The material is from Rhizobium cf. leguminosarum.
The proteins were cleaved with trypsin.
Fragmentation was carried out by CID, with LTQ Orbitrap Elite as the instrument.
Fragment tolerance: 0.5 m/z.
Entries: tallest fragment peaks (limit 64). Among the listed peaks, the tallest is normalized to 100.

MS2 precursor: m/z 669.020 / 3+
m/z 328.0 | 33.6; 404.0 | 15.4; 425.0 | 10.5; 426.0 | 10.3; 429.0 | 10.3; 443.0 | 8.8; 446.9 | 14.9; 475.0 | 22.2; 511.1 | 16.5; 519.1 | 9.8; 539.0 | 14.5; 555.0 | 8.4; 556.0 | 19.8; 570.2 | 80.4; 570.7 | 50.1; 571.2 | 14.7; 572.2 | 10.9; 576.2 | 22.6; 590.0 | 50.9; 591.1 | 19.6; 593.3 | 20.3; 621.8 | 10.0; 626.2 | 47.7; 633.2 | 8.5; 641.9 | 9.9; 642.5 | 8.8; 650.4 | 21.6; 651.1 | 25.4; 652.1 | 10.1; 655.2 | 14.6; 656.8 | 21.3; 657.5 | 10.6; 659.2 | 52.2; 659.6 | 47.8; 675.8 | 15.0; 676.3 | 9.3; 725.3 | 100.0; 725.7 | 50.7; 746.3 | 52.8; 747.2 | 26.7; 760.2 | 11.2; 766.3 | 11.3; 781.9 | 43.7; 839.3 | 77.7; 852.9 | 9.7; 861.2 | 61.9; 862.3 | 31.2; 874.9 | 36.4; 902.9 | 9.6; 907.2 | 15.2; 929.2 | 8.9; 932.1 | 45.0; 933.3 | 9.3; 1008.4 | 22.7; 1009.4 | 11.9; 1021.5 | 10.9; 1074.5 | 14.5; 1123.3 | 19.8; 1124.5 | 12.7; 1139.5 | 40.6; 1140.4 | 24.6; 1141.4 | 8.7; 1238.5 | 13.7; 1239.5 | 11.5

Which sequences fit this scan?
AANADIVVDDPFLAPIHAR
P(correct): 99%

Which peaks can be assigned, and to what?
y5 (593.3), y9 (1021.5), y11++ (626.2), y12++ (675.8), y13++ (725.3), y14++ (781.9), y15++ (839.3), y16++ (874.9), y17++ (932.1), y17+++ (621.8), b4 (328.0), b5 (443.0), b7 (655.2), b15-H2O++ (746.3), b18-H2O++ (907.2)

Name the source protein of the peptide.
FHA domain-containing protein (A4U53_00960, A0A179BWG0, Rhizobium leguminosarum), residues 38 to 56; the same sequence is also encoded elsewhere (other genes: 9).